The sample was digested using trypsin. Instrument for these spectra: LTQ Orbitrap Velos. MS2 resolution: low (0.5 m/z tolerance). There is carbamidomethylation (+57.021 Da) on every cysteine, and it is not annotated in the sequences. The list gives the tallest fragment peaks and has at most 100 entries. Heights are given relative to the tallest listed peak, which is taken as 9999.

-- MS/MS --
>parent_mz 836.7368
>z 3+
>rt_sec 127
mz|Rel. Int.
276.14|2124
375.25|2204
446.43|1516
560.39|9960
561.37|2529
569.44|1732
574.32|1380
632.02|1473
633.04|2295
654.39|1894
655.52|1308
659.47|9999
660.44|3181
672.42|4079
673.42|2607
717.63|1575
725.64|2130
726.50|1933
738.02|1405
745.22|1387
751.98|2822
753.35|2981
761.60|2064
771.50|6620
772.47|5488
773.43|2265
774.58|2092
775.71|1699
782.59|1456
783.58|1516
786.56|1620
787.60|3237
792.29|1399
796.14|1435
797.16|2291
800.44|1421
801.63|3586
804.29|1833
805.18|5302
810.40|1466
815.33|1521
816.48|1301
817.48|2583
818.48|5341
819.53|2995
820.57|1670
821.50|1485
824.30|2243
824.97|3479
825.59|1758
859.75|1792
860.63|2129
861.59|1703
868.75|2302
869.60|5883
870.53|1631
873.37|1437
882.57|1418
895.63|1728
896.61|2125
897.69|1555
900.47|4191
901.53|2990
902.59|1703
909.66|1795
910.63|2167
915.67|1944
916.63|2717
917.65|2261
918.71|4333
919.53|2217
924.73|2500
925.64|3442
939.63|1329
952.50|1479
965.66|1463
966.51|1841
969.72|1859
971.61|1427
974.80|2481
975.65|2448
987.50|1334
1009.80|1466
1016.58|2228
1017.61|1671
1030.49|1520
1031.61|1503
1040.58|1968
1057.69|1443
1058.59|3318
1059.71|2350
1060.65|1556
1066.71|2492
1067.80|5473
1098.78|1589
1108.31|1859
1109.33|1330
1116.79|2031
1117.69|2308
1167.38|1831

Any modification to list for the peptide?
Yes, oxidation on M15.

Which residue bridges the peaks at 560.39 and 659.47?
A difference of 99.08 is observed; it matches valine (V), residue mass 99.07.

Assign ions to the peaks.
276.14 y2 +TR | 375.25 y3 +V | 446.43 y4 +A | 560.39 y5 +N | 659.47 y6 +V | 772.47 y7 +I | 901.53 y8 +E | 1016.58 y9 +D | 761.60 y14^2+ | 805.18 y15^2+ +S | 869.60 y16^2+ +E | 918.71 y17^2+ +V | 672.42 b7 | 771.50 b8 +V | 900.47 b9 +E | 987.50 b10 +S | 1058.59 b11 +A | 925.64 b18^2+ | 1067.80 b21^2+ +VNA | 654.39 b7-H2O | 1040.58 b11-H2O | 561.37 y5 isotope | 660.44 y6 isotope | 773.43 y7 isotope | 902.59 y8 isotope | 1017.61 y9 isotope | 1059.71 b11 isotope

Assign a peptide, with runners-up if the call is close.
{"VDVGSTLVESAGETM[+15.9949]DEIVNAVTR": "99%"}

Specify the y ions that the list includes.
y2, y3, y4, y5, y6, y7, y8, y9, y14, y15, y16 and y17.

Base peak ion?
What appears at m/z 659.47 is y6, namely the last 6 residues (VNAVTR), charge 1+.

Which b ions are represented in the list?
b7, b8, b9, b10, b11, b18 and b21.